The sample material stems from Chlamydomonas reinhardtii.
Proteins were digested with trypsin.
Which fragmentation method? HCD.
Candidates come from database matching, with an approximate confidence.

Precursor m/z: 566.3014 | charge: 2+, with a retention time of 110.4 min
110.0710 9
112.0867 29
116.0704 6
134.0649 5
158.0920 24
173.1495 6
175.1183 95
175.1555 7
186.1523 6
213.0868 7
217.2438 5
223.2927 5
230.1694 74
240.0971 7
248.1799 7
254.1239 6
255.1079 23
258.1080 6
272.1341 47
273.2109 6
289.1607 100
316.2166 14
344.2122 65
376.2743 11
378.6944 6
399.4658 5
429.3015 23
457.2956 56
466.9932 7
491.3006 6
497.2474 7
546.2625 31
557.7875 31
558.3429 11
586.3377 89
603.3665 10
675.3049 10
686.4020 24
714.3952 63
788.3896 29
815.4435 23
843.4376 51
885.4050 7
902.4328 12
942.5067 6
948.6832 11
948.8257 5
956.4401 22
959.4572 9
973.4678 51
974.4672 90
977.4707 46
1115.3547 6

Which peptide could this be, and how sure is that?
(tmt)-NLEQENR
Probability correct: 0.99

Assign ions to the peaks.
112.0867 R-NH3 immonium
158.0920 y1-NH3
175.1183 y1
230.1694 cleaved tag
240.0971 EQ-H2O internal
258.1080 EQ internal
272.1341 y2-NH3
289.1607 y2
316.2166 a1
344.2122 b1
429.3015 a2
457.2956 b2
546.2625 y4
557.7875 precursor-NH3(2+)
558.3429 a3
586.3377 b3
675.3049 y5
686.4020 a4
714.3952 b4
788.3896 y6
815.4435 a5
843.4376 b5

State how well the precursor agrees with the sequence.
The calculated m/z comes out at 566.3014, for an error of 0.0 ppm.

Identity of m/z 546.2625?
m/z 546.2625 is due to y4, that is, the last 4 residues (QENR), charge 1+.